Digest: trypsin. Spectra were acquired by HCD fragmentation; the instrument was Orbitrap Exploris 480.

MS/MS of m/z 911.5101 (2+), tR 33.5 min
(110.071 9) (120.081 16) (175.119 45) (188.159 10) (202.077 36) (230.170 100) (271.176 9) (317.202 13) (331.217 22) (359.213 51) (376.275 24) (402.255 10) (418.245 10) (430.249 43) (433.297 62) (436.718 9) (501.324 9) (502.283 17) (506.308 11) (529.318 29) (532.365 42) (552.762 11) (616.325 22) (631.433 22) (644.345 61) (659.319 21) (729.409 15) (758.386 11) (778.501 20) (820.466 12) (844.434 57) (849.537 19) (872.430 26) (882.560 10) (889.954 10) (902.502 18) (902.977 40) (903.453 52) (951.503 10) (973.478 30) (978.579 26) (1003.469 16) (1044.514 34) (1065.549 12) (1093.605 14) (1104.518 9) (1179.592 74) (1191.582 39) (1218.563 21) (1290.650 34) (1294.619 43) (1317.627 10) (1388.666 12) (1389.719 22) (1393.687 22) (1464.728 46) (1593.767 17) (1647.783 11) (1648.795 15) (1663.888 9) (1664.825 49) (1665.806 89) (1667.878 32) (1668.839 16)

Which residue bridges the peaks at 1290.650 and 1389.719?
The gap is 99.069, which matches valine (V), residue mass 99.068.

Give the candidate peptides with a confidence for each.
1) [TMT6plex]-SGQNLDEAFVVGK[TMT6plex] (0.99)

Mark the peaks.
120.08 imm F, 230.17 cleaved tag, 317.20 b1+, 376.28 y1+, 433.30 y2+, 502.28 b3+, 532.37 y3+, 616.33 b4+, 631.43 y4+, 729.41 b5+, 778.50 y5+, 844.43 b6+, 849.54 y6+, 902.50 p-H2O++, 973.48 b7+, 978.58 y7+, 1044.51 b8+, 1093.61 y8+, 1191.58 b9+, 1290.65 b10+, 1389.72 b11+